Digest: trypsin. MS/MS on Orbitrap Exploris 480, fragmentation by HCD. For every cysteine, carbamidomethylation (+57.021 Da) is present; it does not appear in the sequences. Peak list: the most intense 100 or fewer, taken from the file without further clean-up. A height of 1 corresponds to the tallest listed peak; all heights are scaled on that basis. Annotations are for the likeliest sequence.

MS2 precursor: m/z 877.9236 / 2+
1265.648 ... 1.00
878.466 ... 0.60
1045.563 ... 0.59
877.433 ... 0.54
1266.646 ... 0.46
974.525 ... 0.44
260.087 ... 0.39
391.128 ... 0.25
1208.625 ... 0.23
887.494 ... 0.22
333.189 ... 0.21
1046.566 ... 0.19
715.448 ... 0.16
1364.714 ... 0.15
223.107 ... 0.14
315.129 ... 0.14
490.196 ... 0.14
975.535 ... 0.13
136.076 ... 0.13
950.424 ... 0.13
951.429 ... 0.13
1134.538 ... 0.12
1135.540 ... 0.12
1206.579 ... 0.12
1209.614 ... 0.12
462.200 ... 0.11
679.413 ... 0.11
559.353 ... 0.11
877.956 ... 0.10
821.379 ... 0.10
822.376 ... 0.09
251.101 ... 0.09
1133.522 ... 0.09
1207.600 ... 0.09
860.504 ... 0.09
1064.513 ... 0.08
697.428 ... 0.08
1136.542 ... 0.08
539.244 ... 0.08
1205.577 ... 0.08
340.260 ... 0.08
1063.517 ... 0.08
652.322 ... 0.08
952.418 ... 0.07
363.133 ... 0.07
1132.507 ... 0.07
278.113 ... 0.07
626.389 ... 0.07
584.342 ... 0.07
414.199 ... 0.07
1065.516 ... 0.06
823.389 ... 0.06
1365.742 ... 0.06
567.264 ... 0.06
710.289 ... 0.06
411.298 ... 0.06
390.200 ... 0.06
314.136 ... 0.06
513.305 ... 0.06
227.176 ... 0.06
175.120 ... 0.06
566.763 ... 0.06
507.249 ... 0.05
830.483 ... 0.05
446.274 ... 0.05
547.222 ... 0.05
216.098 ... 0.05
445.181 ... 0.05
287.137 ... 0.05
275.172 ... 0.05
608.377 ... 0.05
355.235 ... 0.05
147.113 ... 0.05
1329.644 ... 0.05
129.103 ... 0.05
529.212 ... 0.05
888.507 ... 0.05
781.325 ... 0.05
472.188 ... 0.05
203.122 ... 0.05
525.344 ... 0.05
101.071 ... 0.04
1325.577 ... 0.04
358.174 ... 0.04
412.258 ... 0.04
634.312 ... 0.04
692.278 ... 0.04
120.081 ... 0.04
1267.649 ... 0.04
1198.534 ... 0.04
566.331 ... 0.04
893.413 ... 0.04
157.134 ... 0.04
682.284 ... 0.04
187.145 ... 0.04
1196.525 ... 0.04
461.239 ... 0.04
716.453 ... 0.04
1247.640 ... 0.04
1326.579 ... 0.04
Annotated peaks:
175.120  y1+ +R
333.189  y3+ +GT
446.274  y4+ +I
559.353  y5+ +L
715.448  y7+ +GV
830.483  y8+ +D
887.494  y9+ +G
974.525  y10+ +S
1045.563  y11+ +A
1208.625  y12+ +Y
1265.648  y13+ +G
1364.714  y14+ +V
260.087  b3+ +SGD
391.128  b4+ +M
490.196  b5+ +V
547.222  b6+ +G
710.289  b7+ +Y
781.325  b8+ +A
697.428  y7-H2O+
1247.640  y13-H2O+
472.188  b5-H2O+
529.212  b6-H2O+
692.278  b7-H2O+
363.133  a4+
462.200  a5+
682.284  a7+
216.098  int(ASG)
227.176  int(LI)
136.076  Imm-Y
716.453  y7+ 13C
975.535  y10+ 13C
1046.566  y11+ 13C
1266.646  y13+ 13C
1267.649  y13+ 13C2
Possible identities: {"SGDMVGYASGDGVLIGTR": 0.99}
Formula: C73H119N21O27S
Calculated monoisotopic mass: 1753.8305 Da
Mass error: +1.2 ppm
Intensity explained: 51%
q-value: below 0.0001
Measured neutral mass: 1753.833 Da
Probable second peptide in the scan: SYAGKVDGDSESQVAAIESCIADGAK/3 at m/z 876.74, with y1+ 147.113, b2+ 251.101, y3+ 275.172, y4+ 390.200, y5+ 461.239, y8+ 821.379, y9+ 950.424, y11+ 1134.538, y12+ 1205.577